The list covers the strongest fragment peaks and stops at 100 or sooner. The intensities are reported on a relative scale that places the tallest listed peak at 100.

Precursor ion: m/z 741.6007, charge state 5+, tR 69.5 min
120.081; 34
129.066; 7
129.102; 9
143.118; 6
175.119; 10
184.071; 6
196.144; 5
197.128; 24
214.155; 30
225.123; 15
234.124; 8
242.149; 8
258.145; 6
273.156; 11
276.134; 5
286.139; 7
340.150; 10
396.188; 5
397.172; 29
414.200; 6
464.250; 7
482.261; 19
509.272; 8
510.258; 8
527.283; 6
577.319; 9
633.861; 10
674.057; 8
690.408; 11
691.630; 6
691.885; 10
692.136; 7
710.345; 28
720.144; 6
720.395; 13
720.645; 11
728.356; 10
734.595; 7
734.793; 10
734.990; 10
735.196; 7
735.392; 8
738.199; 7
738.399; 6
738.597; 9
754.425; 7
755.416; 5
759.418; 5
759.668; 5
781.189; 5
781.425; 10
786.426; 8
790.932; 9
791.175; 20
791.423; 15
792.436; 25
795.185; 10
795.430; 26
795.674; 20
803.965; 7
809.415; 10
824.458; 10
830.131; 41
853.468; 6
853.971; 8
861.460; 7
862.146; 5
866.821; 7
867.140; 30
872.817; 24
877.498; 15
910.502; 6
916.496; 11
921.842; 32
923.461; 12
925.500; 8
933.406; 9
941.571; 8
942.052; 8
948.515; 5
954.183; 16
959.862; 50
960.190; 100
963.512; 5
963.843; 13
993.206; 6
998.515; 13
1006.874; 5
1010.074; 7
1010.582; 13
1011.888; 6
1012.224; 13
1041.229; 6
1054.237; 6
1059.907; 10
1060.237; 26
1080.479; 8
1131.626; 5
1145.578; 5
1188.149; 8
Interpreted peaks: 120.081 = Imm-F; 175.119 = y1; 214.155 = a2; 225.123 = b2-NH3; 242.149 = b2; 258.145 = int IGS; 286.139 = int IDG; 340.150 = b3-NH3; 396.188 = b4-H2O; 397.172 = b4-NH3; 414.200 = b4; 509.272 = b5-H2O; 510.258 = b5-NH3; 527.283 = b5; 577.319 = y9(2+); 633.861 = y10(2+); 690.408 = y11(2+); 710.345 = b8-H2O; 728.356 = b8; 738.199 = precursor-NH3(5+); 738.399 = precursor-NH3(5+)+i; 738.597 = precursor-NH3(5+)+2i; 754.425 = y18(3+); 792.436 = y19(3+); 803.965 = y13(2+); 809.415 = b9-H2O; 830.131 = y20(3+); 872.817 = y21(3+); 877.498 = y7; 921.842 = y22(3+); 923.461 = b10-H2O; 959.862 = y23(3+); 960.190 = y23(3+)+i; 1010.074 = y16(2+); 1010.582 = y16(2+)+i; 1011.888 = y25(3+); 1012.224 = y25(3+)+i; 1059.907 = y27(3+); 1060.237 = y27(3+)+i; 1188.149 = y19(2+)
Putative IDs:
1. QIDGIGSGVNFQLNNQHKFNILILYSTTRKER (prob. 99%)
Calculated mass: 3702.9594 Da; Cleavages seen: 18 of 31; Taxon: Homo sapiens; Precursor neutral mass: 3702.967 Da; Order not fixed by the main ion series: Q1-I2, D3-G4, G6-S7, N15-Q16, H17-F19, N20-I21, L24-Y25, S26-E31

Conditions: The sample originates from Homo sapiens. The enzyme used for digestion was trypsin. Method used for fragmentation: HCD.